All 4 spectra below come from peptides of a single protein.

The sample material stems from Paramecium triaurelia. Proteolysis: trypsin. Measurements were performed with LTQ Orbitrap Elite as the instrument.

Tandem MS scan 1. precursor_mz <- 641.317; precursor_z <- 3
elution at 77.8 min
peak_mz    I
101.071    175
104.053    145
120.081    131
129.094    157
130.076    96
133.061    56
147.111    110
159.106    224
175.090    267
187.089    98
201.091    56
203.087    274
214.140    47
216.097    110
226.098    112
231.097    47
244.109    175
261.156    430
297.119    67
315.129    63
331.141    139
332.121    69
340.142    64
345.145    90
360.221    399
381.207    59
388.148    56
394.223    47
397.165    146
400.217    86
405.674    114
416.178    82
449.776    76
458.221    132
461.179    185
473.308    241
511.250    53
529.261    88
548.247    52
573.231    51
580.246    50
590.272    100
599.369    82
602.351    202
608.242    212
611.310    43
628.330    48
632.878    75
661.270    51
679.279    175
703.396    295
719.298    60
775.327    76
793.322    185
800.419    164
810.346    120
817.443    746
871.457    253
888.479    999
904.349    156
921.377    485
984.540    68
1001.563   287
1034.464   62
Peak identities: y1+ at 147.111, y2+ at 261.156, y3+ at 360.221, y4+ at 473.308, y5+ at 602.351, y6+ at 703.396, y7+ at 817.443, y8+ at 888.479, y9+ at 1001.563, b2+ at 203.087, b4+ at 461.179, b5+ at 608.242, b6+ at 679.279, b7+ at 793.322, b8+ at 921.377, b9+ at 1034.464, y7-NH3+ at 800.419, y7-H2O++ at 400.217, y8-NH3+ at 871.457, y9-NH3+ at 984.540, b6-H2O+ at 661.270, b8-NH3+ at 904.349, a2+ at 175.090, a5+ at 580.246, int(NT) at 216.097, int(TE) at 231.097, int(ANTE) at 416.178, imm(Q) at 101.071, imm(M) at 104.053, imm(F) at 120.081
Best match: MAQ(+0.98)EFANQLANTEIVNK
Confidence: 90%

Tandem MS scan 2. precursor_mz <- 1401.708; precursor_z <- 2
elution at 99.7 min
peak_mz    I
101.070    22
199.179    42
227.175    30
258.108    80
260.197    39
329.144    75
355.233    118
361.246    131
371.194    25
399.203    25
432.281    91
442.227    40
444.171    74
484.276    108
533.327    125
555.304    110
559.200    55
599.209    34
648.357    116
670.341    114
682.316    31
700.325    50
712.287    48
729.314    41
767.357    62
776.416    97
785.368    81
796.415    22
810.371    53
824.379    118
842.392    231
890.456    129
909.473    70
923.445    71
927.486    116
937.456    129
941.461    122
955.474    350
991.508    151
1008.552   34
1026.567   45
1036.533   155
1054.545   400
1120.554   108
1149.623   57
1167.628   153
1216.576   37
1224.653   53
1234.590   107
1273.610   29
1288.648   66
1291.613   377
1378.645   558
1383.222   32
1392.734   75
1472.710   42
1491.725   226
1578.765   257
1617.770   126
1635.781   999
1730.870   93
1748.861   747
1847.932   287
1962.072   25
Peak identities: y2+ at 260.197, y3+ at 361.246, y4+ at 432.281, y5+ at 533.327, y6+ at 648.357, y7+ at 776.416, y8+ at 890.456, y9+ at 991.508, y10+ at 1120.554, y11+ at 1234.590, y12+ at 1291.613, y13+ at 1378.645, y14+ at 1491.725, y15+ at 1578.765, y16+ at 1635.781, y17+ at 1748.861, y18+ at 1847.932, b2+ at 227.175, b3+ at 355.233, b4+ at 484.276, b6+ at 670.341, b7+ at 785.368, b8+ at 842.392, b9+ at 955.474, b10+ at 1054.545, b11+ at 1167.628, b12+ at 1224.653, y11-H2O+ at 1216.576, y12-H2O+ at 1273.610, y16-H2O+ at 1617.770, y17-H2O+ at 1730.870, b7-H2O+ at 767.357, b8-H2O+ at 824.379, b9-H2O+ at 937.456, b10-H2O+ at 1036.533, b11-H2O+ at 1149.623, a2+ at 199.179, int(QE) at 258.108, int(QEA) at 329.144, int(IQE) at 371.194, int(IQEA) at 442.227, int(QEAD) at 444.171, imm(Q) at 101.070
Best match: LIQEADS(+27.99)GLVLGSLSGNETNQDTATLK
Confidence: 90%

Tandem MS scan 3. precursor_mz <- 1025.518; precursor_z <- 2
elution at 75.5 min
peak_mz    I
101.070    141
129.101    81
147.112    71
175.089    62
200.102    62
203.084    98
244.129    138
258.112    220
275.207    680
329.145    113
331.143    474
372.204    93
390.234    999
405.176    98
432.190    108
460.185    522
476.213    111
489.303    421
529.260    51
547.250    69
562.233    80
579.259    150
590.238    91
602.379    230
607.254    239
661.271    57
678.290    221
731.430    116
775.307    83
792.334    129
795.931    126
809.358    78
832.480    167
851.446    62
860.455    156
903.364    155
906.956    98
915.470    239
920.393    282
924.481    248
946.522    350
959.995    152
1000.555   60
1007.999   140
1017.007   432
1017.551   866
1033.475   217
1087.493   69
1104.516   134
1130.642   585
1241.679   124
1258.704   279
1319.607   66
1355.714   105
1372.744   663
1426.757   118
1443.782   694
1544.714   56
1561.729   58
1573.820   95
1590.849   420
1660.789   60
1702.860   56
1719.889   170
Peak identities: y1+ at 147.112, y2+ at 275.207, y3+ at 390.234, y4+ at 489.303, y5+ at 602.379, y6+ at 731.430, y7+ at 832.480, y8+ at 946.522, y9+ at 1017.551, y10+ at 1130.642, y11+ at 1258.704, y12+ at 1372.744, y13+ at 1443.782, y14+ at 1590.849, y14++ at 795.931, y15+ at 1719.889, y15++ at 860.455, y16++ at 924.481, y17++ at 959.995, b2+ at 203.084, b3+ at 331.143, b4+ at 460.185, b5+ at 607.254, b6+ at 678.290, b7+ at 792.334, b8+ at 920.393, b9+ at 1033.475, b10+ at 1104.516, b12+ at 1319.607, b14+ at 1561.729, b15+ at 1660.789, y1-H2O+ at 129.101, y11-NH3+ at 1241.679, y12-NH3+ at 1355.714, y13-NH3+ at 1426.757, y14-NH3+ at 1573.820, y15-NH3+ at 1702.860, y15-H2O++ at 851.446, y16-H2O++ at 915.470, b6-NH3+ at 661.271, b7-NH3+ at 775.307, b8-NH3+ at 903.364, b10-NH3+ at 1087.493, b14-NH3+ at 1544.714, a2+ at 175.089, a4+ at 432.190, a5+ at 579.259, precursor-NH3++ at 1017.007, int(AQ) at 200.102, int(N(+0.98)K) at 244.129, int(AQE) at 329.145, int(QEF) at 405.176, int(AQEF) at 476.213, imm(Q) at 101.070
Best match: MAQEFANQLANTEIVN(+0.98)KK
Confidence: 99%

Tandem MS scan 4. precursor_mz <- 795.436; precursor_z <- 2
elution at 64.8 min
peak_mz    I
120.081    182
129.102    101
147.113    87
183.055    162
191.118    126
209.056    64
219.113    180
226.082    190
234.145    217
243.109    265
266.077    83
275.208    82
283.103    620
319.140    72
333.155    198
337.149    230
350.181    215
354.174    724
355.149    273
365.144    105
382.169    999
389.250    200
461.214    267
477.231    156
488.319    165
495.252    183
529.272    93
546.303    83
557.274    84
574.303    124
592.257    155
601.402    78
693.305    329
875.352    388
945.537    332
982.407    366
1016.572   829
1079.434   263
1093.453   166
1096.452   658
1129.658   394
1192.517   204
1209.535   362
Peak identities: y1+ at 147.113, y2+ at 275.208, y3+ at 389.250, y4+ at 488.319, y5+ at 601.402, y8+ at 945.537, y9+ at 1016.572, y10+ at 1129.658, b2+ at 219.113, b3+ at 333.155, b4+ at 461.214, b5+ at 574.303, y1-H2O+ at 129.102, b5-NH3+ at 557.274, a2+ at 191.118, a5+ at 546.303, imm(F) at 120.081
Best match: FANQLANTEIVNKK
Confidence: 99%

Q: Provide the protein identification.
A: Uncharacterized protein (PSON_ATCC_30995.1.T0880154, A0A8S1PVU4, Paramecium sonneborni).

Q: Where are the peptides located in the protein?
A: LIQEADSGLVLGSLSGNETNQDTATLK (67-93), MAQEFANQLANTEIVNK (308-324), MAQEFANQLANTEIVNKK (308-325), FANQLANTEIVNKK (312-325).

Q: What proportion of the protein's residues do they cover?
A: In residues: 45 of 774, or 6%.